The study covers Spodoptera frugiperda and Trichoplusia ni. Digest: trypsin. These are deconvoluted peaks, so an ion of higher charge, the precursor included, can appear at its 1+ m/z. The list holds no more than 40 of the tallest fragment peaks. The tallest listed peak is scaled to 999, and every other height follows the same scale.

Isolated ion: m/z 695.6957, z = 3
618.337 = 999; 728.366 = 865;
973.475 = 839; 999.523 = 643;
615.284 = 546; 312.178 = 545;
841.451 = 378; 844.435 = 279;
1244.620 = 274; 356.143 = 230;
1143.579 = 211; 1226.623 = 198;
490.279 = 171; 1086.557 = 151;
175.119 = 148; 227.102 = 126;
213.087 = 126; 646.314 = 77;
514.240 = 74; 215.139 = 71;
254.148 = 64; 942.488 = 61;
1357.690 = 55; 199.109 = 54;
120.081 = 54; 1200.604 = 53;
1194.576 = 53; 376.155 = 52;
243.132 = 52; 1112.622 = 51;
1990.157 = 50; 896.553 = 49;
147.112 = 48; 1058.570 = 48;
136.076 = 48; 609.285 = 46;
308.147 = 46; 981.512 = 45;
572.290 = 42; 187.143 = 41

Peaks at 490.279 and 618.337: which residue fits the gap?
Observed difference: 128.058. Matching residue: glutamine (Q). Residue mass: 128.059.

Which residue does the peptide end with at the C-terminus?
That is arginine (R).

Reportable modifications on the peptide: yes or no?
None.

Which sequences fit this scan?
1) RYGIQPEELGTILTSDHR, probability 0.99

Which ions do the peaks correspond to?
immonium Y at 136.08, y1 at 175.12, int. TI-CO at 187.14, int. PE-CO at 199.11, int. TI at 215.14, int. PE at 227.10, int. EL at 243.13, y5^2 at 308.15, y2 at 312.18, int. PEE at 356.14, b4 at 490.28, y4 at 514.24, b10^2 at 572.29, y5 at 615.28, b5 at 618.34, y6 at 728.37, y7 at 841.45, b7 at 844.44, y8 at 942.49, b8 at 973.48, y9-H2O at 981.51, y9 at 999.52, b9 at 1086.56, y10 at 1112.62, b10 at 1143.58, b11-H2O at 1226.62, b11 at 1244.62, b12 at 1357.69

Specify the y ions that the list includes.
y1, y2, y4, y5, y6, y7, y8, y9 and y10.

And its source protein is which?
von Willebrand factor A domain-containing protein 8 (LOC118268963, A0A9R0EYY8, Spodoptera frugiperda), residues 1324 to 1341 (not unique: other genes encoding it, 1).

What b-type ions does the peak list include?
b4, b5, b7, b8, b9, b10, b11 and b12.

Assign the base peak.
m/z 618.337 is b5: the first 5 residues (RYGIQ), charge 1+.